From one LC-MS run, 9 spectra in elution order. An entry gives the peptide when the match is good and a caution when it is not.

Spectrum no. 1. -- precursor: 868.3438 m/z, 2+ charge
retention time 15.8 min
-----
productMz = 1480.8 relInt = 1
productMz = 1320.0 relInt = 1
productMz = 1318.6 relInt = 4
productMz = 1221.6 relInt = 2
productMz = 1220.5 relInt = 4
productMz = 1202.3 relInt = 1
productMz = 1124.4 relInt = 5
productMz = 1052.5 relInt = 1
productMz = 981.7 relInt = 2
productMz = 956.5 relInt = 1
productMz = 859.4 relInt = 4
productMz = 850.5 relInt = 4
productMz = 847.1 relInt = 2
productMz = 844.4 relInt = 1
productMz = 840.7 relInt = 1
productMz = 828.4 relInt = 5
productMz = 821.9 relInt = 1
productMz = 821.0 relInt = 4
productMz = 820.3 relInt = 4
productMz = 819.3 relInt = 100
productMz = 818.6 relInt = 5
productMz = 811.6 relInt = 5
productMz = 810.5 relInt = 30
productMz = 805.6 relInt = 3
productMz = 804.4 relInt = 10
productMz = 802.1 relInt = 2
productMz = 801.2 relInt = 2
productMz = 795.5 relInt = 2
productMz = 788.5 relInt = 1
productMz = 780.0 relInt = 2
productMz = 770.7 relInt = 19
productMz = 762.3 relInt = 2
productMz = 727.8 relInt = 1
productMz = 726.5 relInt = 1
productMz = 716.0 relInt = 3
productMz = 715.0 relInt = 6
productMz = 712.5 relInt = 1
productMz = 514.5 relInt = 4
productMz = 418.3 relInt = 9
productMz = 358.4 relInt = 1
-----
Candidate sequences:
1. (tmt)-QSS(ph)SEQC(cam)SDGEGR [0.60]
2. (tmt)-QS(ph)SSEQC(cam)SDGEGR [0.30]
Positional isomers that this scan does not fully resolve.
Annotated peaks, taking the likeliest candidate:
-----
productMz = 1480.8 relInt = 1 ion = ?
productMz = 1320.0 relInt = 1 ion = ?
productMz = 1318.6 relInt = 4 ion = b9
productMz = 1221.6 relInt = 2 ion = b9-H3PO4 13C
productMz = 1220.5 relInt = 4 ion = b9-H3PO4
productMz = 1202.3 relInt = 1 ion = ?
productMz = 1124.4 relInt = 5 ion = y10
productMz = 1052.5 relInt = 1 ion = ?
productMz = 981.7 relInt = 2 ion = ?
productMz = 956.5 relInt = 1 ion = b6
productMz = 859.4 relInt = 4 ion = p-H2O 2+
productMz = 850.5 relInt = 4 ion = ?
productMz = 847.1 relInt = 2 ion = ?
productMz = 844.4 relInt = 1 ion = ?
productMz = 840.7 relInt = 1 ion = ?
productMz = 828.4 relInt = 5 ion = b5
productMz = 821.9 relInt = 1 ion = ?
productMz = 821.0 relInt = 4 ion = ?
productMz = 820.3 relInt = 4 ion = ?
productMz = 819.3 relInt = 100 ion = p-H3PO4 2+
productMz = 818.6 relInt = 5 ion = ?
productMz = 811.6 relInt = 5 ion = b5-H2O 13C
productMz = 810.5 relInt = 30 ion = b5-H2O
productMz = 805.6 relInt = 3 ion = ?
productMz = 804.4 relInt = 10 ion = ?
productMz = 802.1 relInt = 2 ion = ?
productMz = 801.2 relInt = 2 ion = ?
productMz = 795.5 relInt = 2 ion = ?
productMz = 788.5 relInt = 1 ion = ?
productMz = 780.0 relInt = 2 ion = ?
productMz = 770.7 relInt = 19 ion = ?
productMz = 762.3 relInt = 2 ion = y7-H2O
productMz = 727.8 relInt = 1 ion = ?
productMz = 726.5 relInt = 1 ion = ?
productMz = 716.0 relInt = 3 ion = ?
productMz = 715.0 relInt = 6 ion = ?
productMz = 712.5 relInt = 1 ion = ?
productMz = 514.5 relInt = 4 ion = b3-H3PO4
productMz = 418.3 relInt = 9 ion = y4
productMz = 358.4 relInt = 1 ion = ?
-----

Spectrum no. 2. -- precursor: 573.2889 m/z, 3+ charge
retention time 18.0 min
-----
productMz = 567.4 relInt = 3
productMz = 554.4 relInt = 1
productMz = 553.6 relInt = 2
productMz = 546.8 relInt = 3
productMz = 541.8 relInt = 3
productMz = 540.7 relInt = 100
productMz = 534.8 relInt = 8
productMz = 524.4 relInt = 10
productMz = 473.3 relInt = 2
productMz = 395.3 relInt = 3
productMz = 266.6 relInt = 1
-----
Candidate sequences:
1. (tmt)-SQS(ph)TSEQEK(tmt)R [0.30]
2. (tmt)-S(ph)QSTSEQEK(tmt)R [0.30]
3. (tmt)-SQSTS(ph)EQEK(tmt)R [0.15]
4. (tmt)-SQST(ph)SEQEK(tmt)R [0.10]
Positional isomers that this scan does not fully resolve.
Annotated peaks, taking the likeliest candidate:
-----
productMz = 567.4 relInt = 3 ion = p-H2O 3+
productMz = 554.4 relInt = 1 ion = ?
productMz = 553.6 relInt = 2 ion = ?
productMz = 546.8 relInt = 3 ion = ?
productMz = 541.8 relInt = 3 ion = ?
productMz = 540.7 relInt = 100 ion = p-H3PO4 3+
productMz = 534.8 relInt = 8 ion = ?
productMz = 524.4 relInt = 10 ion = ?
productMz = 473.3 relInt = 2 ion = ?
productMz = 395.3 relInt = 3 ion = y4 2+
productMz = 266.6 relInt = 1 ion = ?
-----

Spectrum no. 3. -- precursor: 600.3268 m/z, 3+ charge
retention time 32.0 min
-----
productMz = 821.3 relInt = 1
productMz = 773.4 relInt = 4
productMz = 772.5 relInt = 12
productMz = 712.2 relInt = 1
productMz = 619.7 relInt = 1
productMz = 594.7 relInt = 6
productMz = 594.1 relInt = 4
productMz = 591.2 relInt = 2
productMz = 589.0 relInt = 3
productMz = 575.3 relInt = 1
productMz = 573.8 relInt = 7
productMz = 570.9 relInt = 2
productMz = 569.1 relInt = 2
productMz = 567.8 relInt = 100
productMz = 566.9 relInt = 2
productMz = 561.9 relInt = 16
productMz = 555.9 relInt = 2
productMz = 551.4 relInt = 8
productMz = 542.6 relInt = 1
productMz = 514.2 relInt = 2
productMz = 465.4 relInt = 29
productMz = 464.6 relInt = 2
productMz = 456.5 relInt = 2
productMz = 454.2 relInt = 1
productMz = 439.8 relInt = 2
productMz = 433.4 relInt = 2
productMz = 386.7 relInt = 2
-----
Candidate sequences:
1. (tmt)-K(tmt)SEGS(ph)PNQGK(tmt) [0.80]
2. (tmt)-K(tmt)S(ph)EGSPNQGK(tmt) [0.05]
Positional isomers that this scan does not fully resolve.
Annotated peaks, taking the likeliest candidate:
-----
productMz = 821.3 relInt = 1 ion = ?
productMz = 773.4 relInt = 4 ion = y5 13C
productMz = 772.5 relInt = 12 ion = y5
productMz = 712.2 relInt = 1 ion = ?
productMz = 619.7 relInt = 1 ion = ?
productMz = 594.7 relInt = 6 ion = ?
productMz = 594.1 relInt = 4 ion = ?
productMz = 591.2 relInt = 2 ion = ?
productMz = 589.0 relInt = 3 ion = ?
productMz = 575.3 relInt = 1 ion = ?
productMz = 573.8 relInt = 7 ion = ?
productMz = 570.9 relInt = 2 ion = b7-H3PO4 2+
productMz = 569.1 relInt = 2 ion = ?
productMz = 567.8 relInt = 100 ion = p-H3PO4 3+
productMz = 566.9 relInt = 2 ion = ?
productMz = 561.9 relInt = 16 ion = ?
productMz = 555.9 relInt = 2 ion = ?
productMz = 551.4 relInt = 8 ion = ?
productMz = 542.6 relInt = 1 ion = ?
productMz = 514.2 relInt = 2 ion = ?
productMz = 465.4 relInt = 29 ion = b5-H3PO4 2+
productMz = 464.6 relInt = 2 ion = ?
productMz = 456.5 relInt = 2 ion = ?
productMz = 454.2 relInt = 1 ion = ?
productMz = 439.8 relInt = 2 ion = ?
productMz = 433.4 relInt = 2 ion = ?
productMz = 386.7 relInt = 2 ion = ?
-----

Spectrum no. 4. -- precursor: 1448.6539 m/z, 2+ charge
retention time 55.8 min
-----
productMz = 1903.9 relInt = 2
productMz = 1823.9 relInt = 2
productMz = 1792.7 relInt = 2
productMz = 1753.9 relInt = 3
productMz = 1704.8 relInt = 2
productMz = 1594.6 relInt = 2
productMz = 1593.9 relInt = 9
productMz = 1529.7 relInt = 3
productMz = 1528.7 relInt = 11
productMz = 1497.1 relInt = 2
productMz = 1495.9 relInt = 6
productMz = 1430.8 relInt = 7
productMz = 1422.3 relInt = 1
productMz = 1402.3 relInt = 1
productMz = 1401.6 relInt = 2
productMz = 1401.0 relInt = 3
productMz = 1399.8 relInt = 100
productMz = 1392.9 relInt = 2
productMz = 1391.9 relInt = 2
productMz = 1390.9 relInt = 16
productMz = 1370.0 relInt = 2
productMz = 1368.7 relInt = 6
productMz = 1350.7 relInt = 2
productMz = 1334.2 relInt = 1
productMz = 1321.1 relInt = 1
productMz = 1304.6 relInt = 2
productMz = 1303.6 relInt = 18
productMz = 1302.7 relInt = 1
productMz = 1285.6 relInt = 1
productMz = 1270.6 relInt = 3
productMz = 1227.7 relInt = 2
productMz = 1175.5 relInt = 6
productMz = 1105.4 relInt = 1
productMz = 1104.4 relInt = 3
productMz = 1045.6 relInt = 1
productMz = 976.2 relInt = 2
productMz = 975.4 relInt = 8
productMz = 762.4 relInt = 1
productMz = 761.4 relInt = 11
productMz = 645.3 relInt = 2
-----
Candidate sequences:
1. (tmt)-DGGGENTDEAQPQPQSQS(ph)PSSNK(tmt) [0.50]
2. (tmt)-DGGGENTDEAQPQPQS(ph)QSPSSNK(tmt) [0.35]
Positional isomers that this scan does not fully resolve.
Annotated peaks, taking the likeliest candidate:
-----
productMz = 1903.9 relInt = 2 ion = ?
productMz = 1823.9 relInt = 2 ion = ?
productMz = 1792.7 relInt = 2 ion = y14
productMz = 1753.9 relInt = 3 ion = b15
productMz = 1704.8 relInt = 2 ion = ?
productMz = 1594.6 relInt = 2 ion = ?
productMz = 1593.9 relInt = 9 ion = y12
productMz = 1529.7 relInt = 3 ion = b13 13C
productMz = 1528.7 relInt = 11 ion = b13
productMz = 1497.1 relInt = 2 ion = ?
productMz = 1495.9 relInt = 6 ion = y12-H3PO4
productMz = 1430.8 relInt = 7 ion = ?
productMz = 1422.3 relInt = 1 ion = ?
productMz = 1402.3 relInt = 1 ion = ?
productMz = 1401.6 relInt = 2 ion = ?
productMz = 1401.0 relInt = 3 ion = ?
productMz = 1399.8 relInt = 100 ion = p-H3PO4 2+
productMz = 1392.9 relInt = 2 ion = ?
productMz = 1391.9 relInt = 2 ion = ?
productMz = 1390.9 relInt = 16 ion = ?
productMz = 1370.0 relInt = 2 ion = ?
productMz = 1368.7 relInt = 6 ion = y10
productMz = 1350.7 relInt = 2 ion = ?
productMz = 1334.2 relInt = 1 ion = ?
productMz = 1321.1 relInt = 1 ion = ?
productMz = 1304.6 relInt = 2 ion = b11 13C
productMz = 1303.6 relInt = 18 ion = b11
productMz = 1302.7 relInt = 1 ion = ?
productMz = 1285.6 relInt = 1 ion = b11-H2O
productMz = 1270.6 relInt = 3 ion = y10-H3PO4
productMz = 1227.7 relInt = 2 ion = ?
productMz = 1175.5 relInt = 6 ion = b10
productMz = 1105.4 relInt = 1 ion = b9 13C
productMz = 1104.4 relInt = 3 ion = b9
productMz = 1045.6 relInt = 1 ion = y8-H3PO4
productMz = 976.2 relInt = 2 ion = b8 13C
productMz = 975.4 relInt = 8 ion = b8
productMz = 762.4 relInt = 1 ion = y5 13C
productMz = 761.4 relInt = 11 ion = y5
productMz = 645.3 relInt = 2 ion = b5
-----

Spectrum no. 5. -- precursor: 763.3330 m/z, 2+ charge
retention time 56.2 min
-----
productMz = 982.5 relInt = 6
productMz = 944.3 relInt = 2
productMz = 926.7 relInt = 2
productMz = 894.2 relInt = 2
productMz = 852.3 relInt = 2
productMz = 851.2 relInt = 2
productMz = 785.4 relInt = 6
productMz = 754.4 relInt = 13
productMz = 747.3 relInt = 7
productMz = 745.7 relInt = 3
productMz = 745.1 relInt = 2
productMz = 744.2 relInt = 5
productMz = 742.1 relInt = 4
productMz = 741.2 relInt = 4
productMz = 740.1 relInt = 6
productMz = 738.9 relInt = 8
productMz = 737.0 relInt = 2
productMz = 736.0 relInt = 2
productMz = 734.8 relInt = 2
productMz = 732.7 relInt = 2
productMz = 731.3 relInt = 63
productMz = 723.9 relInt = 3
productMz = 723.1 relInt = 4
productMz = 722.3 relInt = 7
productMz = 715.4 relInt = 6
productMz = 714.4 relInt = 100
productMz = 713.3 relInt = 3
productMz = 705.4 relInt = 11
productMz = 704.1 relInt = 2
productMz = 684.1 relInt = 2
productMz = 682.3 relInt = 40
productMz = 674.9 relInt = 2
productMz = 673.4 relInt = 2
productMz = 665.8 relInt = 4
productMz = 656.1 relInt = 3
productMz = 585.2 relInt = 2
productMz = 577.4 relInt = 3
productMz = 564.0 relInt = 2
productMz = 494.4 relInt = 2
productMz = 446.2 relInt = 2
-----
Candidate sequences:
1. (tmt)-M(ox)S(ph)MSSISSGSAR [0.90]
Cleavages seen: 1 of 11
Order not fixed by the main ion series: M1-S2, M3-R12
Annotated peaks:
-----
productMz = 982.5 relInt = 6 ion = y10
productMz = 944.3 relInt = 2 ion = b6-H2O
productMz = 926.7 relInt = 2 ion = ?
productMz = 894.2 relInt = 2 ion = ?
productMz = 852.3 relInt = 2 ion = ?
productMz = 851.2 relInt = 2 ion = ?
productMz = 785.4 relInt = 6 ion = ?
productMz = 754.4 relInt = 13 ion = p-H2O 2+
productMz = 747.3 relInt = 7 ion = y8-NH3
productMz = 745.7 relInt = 3 ion = ?
productMz = 745.1 relInt = 2 ion = b4-H2O 13C
productMz = 744.2 relInt = 5 ion = b4-H2O
productMz = 742.1 relInt = 4 ion = ?
productMz = 741.2 relInt = 4 ion = ?
productMz = 740.1 relInt = 6 ion = ?
productMz = 738.9 relInt = 8 ion = ?
productMz = 737.0 relInt = 2 ion = ?
productMz = 736.0 relInt = 2 ion = ?
productMz = 734.8 relInt = 2 ion = ?
productMz = 732.7 relInt = 2 ion = ?
productMz = 731.3 relInt = 63 ion = ?
productMz = 723.9 relInt = 3 ion = ?
productMz = 723.1 relInt = 4 ion = ?
productMz = 722.3 relInt = 7 ion = ?
productMz = 715.4 relInt = 6 ion = ?
productMz = 714.4 relInt = 100 ion = p-H3PO4 2+
productMz = 713.3 relInt = 3 ion = ?
productMz = 705.4 relInt = 11 ion = ?
productMz = 704.1 relInt = 2 ion = ?
productMz = 684.1 relInt = 2 ion = ?
productMz = 682.3 relInt = 40 ion = ?
productMz = 674.9 relInt = 2 ion = ?
productMz = 673.4 relInt = 2 ion = ?
productMz = 665.8 relInt = 4 ion = ?
productMz = 656.1 relInt = 3 ion = ?
productMz = 585.2 relInt = 2 ion = ?
productMz = 577.4 relInt = 3 ion = b3-H3PO4
productMz = 564.0 relInt = 2 ion = ?
productMz = 494.4 relInt = 2 ion = ?
productMz = 446.2 relInt = 2 ion = b2-H3PO4
-----

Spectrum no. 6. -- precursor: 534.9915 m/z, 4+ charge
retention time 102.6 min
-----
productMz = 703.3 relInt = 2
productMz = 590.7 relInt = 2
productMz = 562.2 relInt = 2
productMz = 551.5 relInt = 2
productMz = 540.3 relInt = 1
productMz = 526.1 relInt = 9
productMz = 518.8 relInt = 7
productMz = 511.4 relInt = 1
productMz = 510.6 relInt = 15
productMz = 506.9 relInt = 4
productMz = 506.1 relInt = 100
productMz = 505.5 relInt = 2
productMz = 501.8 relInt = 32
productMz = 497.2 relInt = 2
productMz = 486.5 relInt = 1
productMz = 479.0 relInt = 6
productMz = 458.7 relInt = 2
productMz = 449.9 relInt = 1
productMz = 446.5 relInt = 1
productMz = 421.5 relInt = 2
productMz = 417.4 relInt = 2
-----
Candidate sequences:
1. (tmt)-FYYS(ph)SGSSS(ph)PTHAK(tmt) [0.30]
2. (tmt)-FYYSS(ph)GSSS(ph)PTHAK(tmt) [0.25]
3. (tmt)-FYYS(ph)SGSS(ph)SPTHAK(tmt) [0.05]
4. (tmt)-FYYS(ph)SGSSSPT(ph)HAK(tmt) [0.05]
5. something unlisted [0.35]
Positional isomers that this scan does not fully resolve.
Annotated peaks, taking the likeliest candidate:
-----
productMz = 703.3 relInt = 2 ion = ?
productMz = 590.7 relInt = 2 ion = ?
productMz = 562.2 relInt = 2 ion = y8 2+
productMz = 551.5 relInt = 2 ion = b7 2+
productMz = 540.3 relInt = 1 ion = ?
productMz = 526.1 relInt = 9 ion = ?
productMz = 518.8 relInt = 7 ion = y7 2+
productMz = 511.4 relInt = 1 ion = ?
productMz = 510.6 relInt = 15 ion = p-H3PO4 4+
productMz = 506.9 relInt = 4 ion = ?
productMz = 506.1 relInt = 100 ion = ?
productMz = 505.5 relInt = 2 ion = ?
productMz = 501.8 relInt = 32 ion = ?
productMz = 497.2 relInt = 2 ion = ?
productMz = 486.5 relInt = 1 ion = ?
productMz = 479.0 relInt = 6 ion = ?
productMz = 458.7 relInt = 2 ion = ?
productMz = 449.9 relInt = 1 ion = ?
productMz = 446.5 relInt = 1 ion = ?
productMz = 421.5 relInt = 2 ion = ?
productMz = 417.4 relInt = 2 ion = ?
-----

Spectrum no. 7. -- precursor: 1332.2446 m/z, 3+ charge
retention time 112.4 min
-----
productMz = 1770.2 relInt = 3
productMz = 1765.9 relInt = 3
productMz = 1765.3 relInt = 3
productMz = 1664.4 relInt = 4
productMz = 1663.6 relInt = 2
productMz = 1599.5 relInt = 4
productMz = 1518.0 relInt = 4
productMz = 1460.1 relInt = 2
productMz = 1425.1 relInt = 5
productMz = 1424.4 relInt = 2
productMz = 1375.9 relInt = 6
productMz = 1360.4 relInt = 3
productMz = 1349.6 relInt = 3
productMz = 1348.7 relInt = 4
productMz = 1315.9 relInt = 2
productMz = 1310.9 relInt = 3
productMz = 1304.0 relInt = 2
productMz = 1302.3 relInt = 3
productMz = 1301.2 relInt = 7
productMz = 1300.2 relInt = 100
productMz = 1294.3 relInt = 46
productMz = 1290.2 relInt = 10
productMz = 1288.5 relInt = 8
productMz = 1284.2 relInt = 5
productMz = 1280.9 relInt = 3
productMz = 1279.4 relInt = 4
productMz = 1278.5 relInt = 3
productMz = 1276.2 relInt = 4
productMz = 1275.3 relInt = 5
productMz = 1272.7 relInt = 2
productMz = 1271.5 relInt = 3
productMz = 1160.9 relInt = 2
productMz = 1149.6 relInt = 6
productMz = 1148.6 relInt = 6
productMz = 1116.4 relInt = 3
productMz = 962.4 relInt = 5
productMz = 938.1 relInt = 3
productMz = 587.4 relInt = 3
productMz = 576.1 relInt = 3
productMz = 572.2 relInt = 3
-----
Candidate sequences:
1. (tmt)-EGSS(ph)EK(tmt)DEGEQEEEEGETEAEGEGEEAEAK(tmt) [0.45]
2. (tmt)-EGS(ph)SEK(tmt)DEGEQEEEEGETEAEGEGEEAEAK(tmt) [0.40]
3. (tmt)-EGSSEK(tmt)DEGEQEEEEGET(ph)EAEGEGEEAEAK(tmt) [0.05]
Positional isomers that this scan does not fully resolve.
Annotated peaks, taking the likeliest candidate:
-----
productMz = 1770.2 relInt = 3 ion = ?
productMz = 1765.9 relInt = 3 ion = b28-H2O 2+
productMz = 1765.3 relInt = 3 ion = ?
productMz = 1664.4 relInt = 4 ion = ?
productMz = 1663.6 relInt = 2 ion = y26 2+
productMz = 1599.5 relInt = 4 ion = ?
productMz = 1518.0 relInt = 4 ion = ?
productMz = 1460.1 relInt = 2 ion = ?
productMz = 1425.1 relInt = 5 ion = ?
productMz = 1424.4 relInt = 2 ion = b21 2+
productMz = 1375.9 relInt = 6 ion = ?
productMz = 1360.4 relInt = 3 ion = ?
productMz = 1349.6 relInt = 3 ion = y11 13C
productMz = 1348.7 relInt = 4 ion = y11
productMz = 1315.9 relInt = 2 ion = ?
productMz = 1310.9 relInt = 3 ion = b20-H3PO4 2+
productMz = 1304.0 relInt = 2 ion = ?
productMz = 1302.3 relInt = 3 ion = ?
productMz = 1301.2 relInt = 7 ion = ?
productMz = 1300.2 relInt = 100 ion = ?
productMz = 1294.3 relInt = 46 ion = ?
productMz = 1290.2 relInt = 10 ion = ?
productMz = 1288.5 relInt = 8 ion = ?
productMz = 1284.2 relInt = 5 ion = ?
productMz = 1280.9 relInt = 3 ion = ?
productMz = 1279.4 relInt = 4 ion = ?
productMz = 1278.5 relInt = 3 ion = ?
productMz = 1276.2 relInt = 4 ion = ?
productMz = 1275.3 relInt = 5 ion = b19-H3PO4 2+
productMz = 1272.7 relInt = 2 ion = b7 13C
productMz = 1271.5 relInt = 3 ion = b7
productMz = 1160.9 relInt = 2 ion = ?
productMz = 1149.6 relInt = 6 ion = ?
productMz = 1148.6 relInt = 6 ion = y9
productMz = 1116.4 relInt = 3 ion = ?
productMz = 962.4 relInt = 5 ion = y7
productMz = 938.1 relInt = 3 ion = b13-H3PO4 2+
productMz = 587.4 relInt = 3 ion = b7-H3PO4 2+
productMz = 576.1 relInt = 3 ion = ?
productMz = 572.2 relInt = 3 ion = b4-H3PO4
-----

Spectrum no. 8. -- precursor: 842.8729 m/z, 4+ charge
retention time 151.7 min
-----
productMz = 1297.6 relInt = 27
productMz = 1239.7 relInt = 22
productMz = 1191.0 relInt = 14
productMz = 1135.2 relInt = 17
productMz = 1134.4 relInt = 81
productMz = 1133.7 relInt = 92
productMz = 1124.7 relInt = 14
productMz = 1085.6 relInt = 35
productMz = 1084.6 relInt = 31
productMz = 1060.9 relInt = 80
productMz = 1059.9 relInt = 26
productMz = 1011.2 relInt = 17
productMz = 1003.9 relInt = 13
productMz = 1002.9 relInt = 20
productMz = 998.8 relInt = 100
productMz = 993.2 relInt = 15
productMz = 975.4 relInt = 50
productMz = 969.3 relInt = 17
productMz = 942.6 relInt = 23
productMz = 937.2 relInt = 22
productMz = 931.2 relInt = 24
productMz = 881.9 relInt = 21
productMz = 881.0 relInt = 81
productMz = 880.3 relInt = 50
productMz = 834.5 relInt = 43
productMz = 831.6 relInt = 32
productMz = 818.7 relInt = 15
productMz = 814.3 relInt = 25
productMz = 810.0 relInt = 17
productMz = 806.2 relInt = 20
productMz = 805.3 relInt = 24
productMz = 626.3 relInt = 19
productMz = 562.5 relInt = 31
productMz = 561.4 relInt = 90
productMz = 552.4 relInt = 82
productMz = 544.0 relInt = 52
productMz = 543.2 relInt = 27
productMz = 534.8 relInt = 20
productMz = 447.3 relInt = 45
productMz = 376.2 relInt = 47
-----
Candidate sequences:
1. (tmt)-MGQAGS(ph)TISNS(ph)HAQPFDFPDDSQNAK(tmt) [0.20]
2. (tmt)-MGQAGS(ph)TIS(ph)NSHAQPFDFPDDSQNAK(tmt) [0.20]
3. (tmt)-MGQAGSTIS(ph)NS(ph)HAQPFDFPDDSQNAK(tmt) [0.15]
4. (tmt)-MGQAGS(ph)T(ph)ISNSHAQPFDFPDDSQNAK(tmt) [0.10]
5. something unlisted [0.35]
Positional isomers that this scan does not fully resolve.
Annotated peaks, taking the likeliest candidate:
-----
productMz = 1297.6 relInt = 27 ion = ?
productMz = 1239.7 relInt = 22 ion = b20 2+
productMz = 1191.0 relInt = 14 ion = b20-H3PO4 2+
productMz = 1135.2 relInt = 17 ion = ?
productMz = 1134.4 relInt = 81 ion = ?
productMz = 1133.7 relInt = 92 ion = b18 2+
productMz = 1124.7 relInt = 14 ion = b18-H2O 2+
productMz = 1085.6 relInt = 35 ion = ?
productMz = 1084.6 relInt = 31 ion = b18-H3PO4 2+
productMz = 1060.9 relInt = 80 ion = ?
productMz = 1059.9 relInt = 26 ion = b17 2+
productMz = 1011.2 relInt = 17 ion = b17-H3PO4 2+
productMz = 1003.9 relInt = 13 ion = ?
productMz = 1002.9 relInt = 20 ion = b16 2+
productMz = 998.8 relInt = 100 ion = ?
productMz = 993.2 relInt = 15 ion = ?
productMz = 975.4 relInt = 50 ion = ?
productMz = 969.3 relInt = 17 ion = ?
productMz = 942.6 relInt = 23 ion = b7
productMz = 937.2 relInt = 22 ion = ?
productMz = 931.2 relInt = 24 ion = ?
productMz = 881.9 relInt = 21 ion = ?
productMz = 881.0 relInt = 81 ion = ?
productMz = 880.3 relInt = 50 ion = b14 2+ or b15-H3PO4 2+
productMz = 834.5 relInt = 43 ion = ?
productMz = 831.6 relInt = 32 ion = b14-H3PO4 2+
productMz = 818.7 relInt = 15 ion = p-H3PO4 4+
productMz = 814.3 relInt = 25 ion = ?
productMz = 810.0 relInt = 17 ion = y19 3+
productMz = 806.2 relInt = 20 ion = ?
productMz = 805.3 relInt = 24 ion = y12 2+
productMz = 626.3 relInt = 19 ion = ?
productMz = 562.5 relInt = 31 ion = y3 13C
productMz = 561.4 relInt = 90 ion = y3
productMz = 552.4 relInt = 82 ion = y8 2+
productMz = 544.0 relInt = 52 ion = ?
productMz = 543.2 relInt = 27 ion = y3-H2O or y8-H2O 2+
productMz = 534.8 relInt = 20 ion = ?
productMz = 447.3 relInt = 45 ion = y2
productMz = 376.2 relInt = 47 ion = y1
-----

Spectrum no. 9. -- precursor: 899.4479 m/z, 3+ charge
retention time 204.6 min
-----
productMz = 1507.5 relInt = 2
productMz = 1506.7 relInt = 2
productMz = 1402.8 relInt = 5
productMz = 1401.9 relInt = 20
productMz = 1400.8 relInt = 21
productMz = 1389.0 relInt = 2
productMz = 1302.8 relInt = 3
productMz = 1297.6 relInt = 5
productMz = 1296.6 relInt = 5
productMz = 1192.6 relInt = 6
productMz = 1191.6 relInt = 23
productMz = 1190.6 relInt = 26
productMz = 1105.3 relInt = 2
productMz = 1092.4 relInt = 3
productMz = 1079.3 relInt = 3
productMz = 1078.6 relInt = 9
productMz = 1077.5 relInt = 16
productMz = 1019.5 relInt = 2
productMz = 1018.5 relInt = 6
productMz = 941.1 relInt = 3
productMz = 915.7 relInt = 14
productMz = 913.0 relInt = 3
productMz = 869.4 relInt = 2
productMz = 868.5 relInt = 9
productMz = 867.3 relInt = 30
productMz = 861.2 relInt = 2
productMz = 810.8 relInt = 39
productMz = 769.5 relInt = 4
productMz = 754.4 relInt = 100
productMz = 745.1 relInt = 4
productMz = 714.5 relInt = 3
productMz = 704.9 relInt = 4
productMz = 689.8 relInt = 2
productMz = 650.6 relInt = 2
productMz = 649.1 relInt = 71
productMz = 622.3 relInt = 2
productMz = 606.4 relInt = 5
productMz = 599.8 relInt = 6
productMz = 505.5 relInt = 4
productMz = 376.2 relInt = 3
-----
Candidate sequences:
1. (tmt)-MES(ph)PIPILPLPT(ph)PDAETEK(tmt) [0.95]
Cleavages seen: 7 of 18
Order not fixed by the main ion series: M1-I5, P6-I7, P9-L10, P11-T12, P13-E16, T17-E18
Annotated peaks:
-----
productMz = 1507.5 relInt = 2 ion = y11 13C
productMz = 1506.7 relInt = 2 ion = y11
productMz = 1402.8 relInt = 5 ion = ?
productMz = 1401.9 relInt = 20 ion = b10 13C
productMz = 1400.8 relInt = 21 ion = b10
productMz = 1389.0 relInt = 2 ion = ?
productMz = 1302.8 relInt = 3 ion = b10-H3PO4
productMz = 1297.6 relInt = 5 ion = y9 13C
productMz = 1296.6 relInt = 5 ion = y9
productMz = 1192.6 relInt = 6 ion = ?
productMz = 1191.6 relInt = 23 ion = b8 13C
productMz = 1190.6 relInt = 26 ion = b8
productMz = 1105.3 relInt = 2 ion = ?
productMz = 1092.4 relInt = 3 ion = ?
productMz = 1079.3 relInt = 3 ion = ?
productMz = 1078.6 relInt = 9 ion = b7 13C
productMz = 1077.5 relInt = 16 ion = b7
productMz = 1019.5 relInt = 2 ion = y7 13C
productMz = 1018.5 relInt = 6 ion = y7
productMz = 941.1 relInt = 3 ion = ?
productMz = 915.7 relInt = 14 ion = y14 2+
productMz = 913.0 relInt = 3 ion = ?
productMz = 869.4 relInt = 2 ion = ?
productMz = 868.5 relInt = 9 ion = ?
productMz = 867.3 relInt = 30 ion = ?
productMz = 861.2 relInt = 2 ion = ?
productMz = 810.8 relInt = 39 ion = y12 2+
productMz = 769.5 relInt = 4 ion = b5-H3PO4
productMz = 754.4 relInt = 100 ion = ?
productMz = 745.1 relInt = 4 ion = ?
productMz = 714.5 relInt = 3 ion = ?
productMz = 704.9 relInt = 4 ion = y11-H3PO4 2+
productMz = 689.8 relInt = 2 ion = ?
productMz = 650.6 relInt = 2 ion = ?
productMz = 649.1 relInt = 71 ion = y9 2+
productMz = 622.3 relInt = 2 ion = ?
productMz = 606.4 relInt = 5 ion = y3
productMz = 599.8 relInt = 6 ion = y9-H3PO4 2+
productMz = 505.5 relInt = 4 ion = ?
productMz = 376.2 relInt = 3 ion = y1
-----

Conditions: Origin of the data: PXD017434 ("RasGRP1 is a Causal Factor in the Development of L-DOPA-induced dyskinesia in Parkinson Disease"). The sample originates from Mus musculus. Striatum lysed in RIPA, acetone precipitated, reduced/alkylated, trypsin digested, TMT labelled and pooled; phosphopeptides enriched with Fe-NTA; nanoLC on PepMap C18 (240 min gradient), Orbitrap Fusion SPS-MS3. Recorded for this sample: material: striatum; treatment: L-DOPA; extract: phosphopeptide enrichment (Fe-NTA). The sample was digested using trypsin. Which instrument and fragmentation? Orbitrap Fusion and CID. Fragment tolerance: 0.5 m/z.